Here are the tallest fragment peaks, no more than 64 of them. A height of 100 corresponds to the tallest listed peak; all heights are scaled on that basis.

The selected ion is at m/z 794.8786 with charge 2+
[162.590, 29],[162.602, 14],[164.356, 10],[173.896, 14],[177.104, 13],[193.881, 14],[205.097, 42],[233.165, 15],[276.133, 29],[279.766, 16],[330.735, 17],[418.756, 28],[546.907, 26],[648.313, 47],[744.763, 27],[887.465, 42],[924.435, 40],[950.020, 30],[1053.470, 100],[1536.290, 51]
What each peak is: 648.313 [y6], 924.435 [y8 +FE], 1053.470 [y9 +E], 205.097 [b2 +GF], 276.133 [b3 +A], 177.104 [a2]
Possible peptides:
1. GFAFLEFESVEDAK [90%]
Modifications: none
Formula: C74H105N15O24
Precursor error: -1.9 ppm
Cleavages seen: 5 of 13
Protein match: Nucleolin (LOC113049607, A0A6P6K7N6)
Neutral mass: 1587.743 Da
Stretches of unproven order: G1-F2, F4-L5, F7-E8, S9-K14

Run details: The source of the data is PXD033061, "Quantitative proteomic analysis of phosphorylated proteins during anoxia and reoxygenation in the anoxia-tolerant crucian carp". Species: Carassius carassius. Recorded for this sample: material: brain; extract: phosphopeptides (TiO2 enrichment). Digestion was done with trypsin. The data come from Q Exactive.